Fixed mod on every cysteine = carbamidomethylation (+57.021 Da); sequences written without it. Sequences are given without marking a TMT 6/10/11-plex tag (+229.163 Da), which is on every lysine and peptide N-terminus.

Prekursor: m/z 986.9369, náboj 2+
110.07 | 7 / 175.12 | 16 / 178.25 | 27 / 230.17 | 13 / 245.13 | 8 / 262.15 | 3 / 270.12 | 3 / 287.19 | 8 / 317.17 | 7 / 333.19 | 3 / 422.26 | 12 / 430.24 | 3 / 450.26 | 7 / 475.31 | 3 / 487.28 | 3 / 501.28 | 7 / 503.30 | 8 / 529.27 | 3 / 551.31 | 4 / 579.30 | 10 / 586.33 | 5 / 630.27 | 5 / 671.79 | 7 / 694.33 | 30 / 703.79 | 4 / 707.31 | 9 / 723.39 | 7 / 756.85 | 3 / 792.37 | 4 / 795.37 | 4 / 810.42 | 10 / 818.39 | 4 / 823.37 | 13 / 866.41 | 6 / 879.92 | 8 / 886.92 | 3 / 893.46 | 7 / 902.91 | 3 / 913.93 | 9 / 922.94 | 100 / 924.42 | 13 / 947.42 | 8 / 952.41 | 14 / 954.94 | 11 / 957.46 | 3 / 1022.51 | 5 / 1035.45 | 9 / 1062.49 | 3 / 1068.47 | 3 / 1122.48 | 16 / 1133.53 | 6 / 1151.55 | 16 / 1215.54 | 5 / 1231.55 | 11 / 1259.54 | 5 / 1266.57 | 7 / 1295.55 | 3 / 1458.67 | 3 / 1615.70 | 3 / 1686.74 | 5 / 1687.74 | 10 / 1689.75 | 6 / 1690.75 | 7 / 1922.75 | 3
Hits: {"GYEDEEM(+15.99)SHM(+15.99)AVASR": "99%"}
PTMs: oxidation on M7 and oxidation on M10 | Chemical formula: C77[13C]4H126N21[15N]O31S2 | Cleavages seen: 10 of 14 | Taxon: Desulfitobacterium hafniense | Stretches of unproven order: M7-M10, A11-V12
Assigned peaks: 694.33: b4, 175.12: y1, 1122.48: b8-CH4SO, 952.41: b6, 823.37: b5, 230.17: intact tag, 924.42: a6, 422.26: a2, 954.94: prec-CH4SO++, 579.30: b3, 810.42: y8-CH4SO, 1035.45: b7-CH4SO, 245.13: y2-NH3, 503.30: y5, 287.19: b1, 723.39: y7-CH4SO, 110.07: immonium H, 450.26: b2, 1259.54: b9-CH4SO, 586.33: y6-CH4SO, 1215.54: y11-CH4SO, 795.37: a5, 551.31: a3, 957.46: y9-CH4SO, 333.19: y3, 262.15: y2

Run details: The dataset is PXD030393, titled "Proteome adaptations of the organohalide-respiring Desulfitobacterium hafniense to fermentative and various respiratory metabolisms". Species: Desulfitobacterium hafniense DCB-2. Conditions of this sample: strain: DCB-2; material: cells; extract: OFF-Gel peptide fraction; fraction: 02. Protease: trypsin. Recorded with HCD fragmentation (instrument: Orbitrap Fusion Lumos).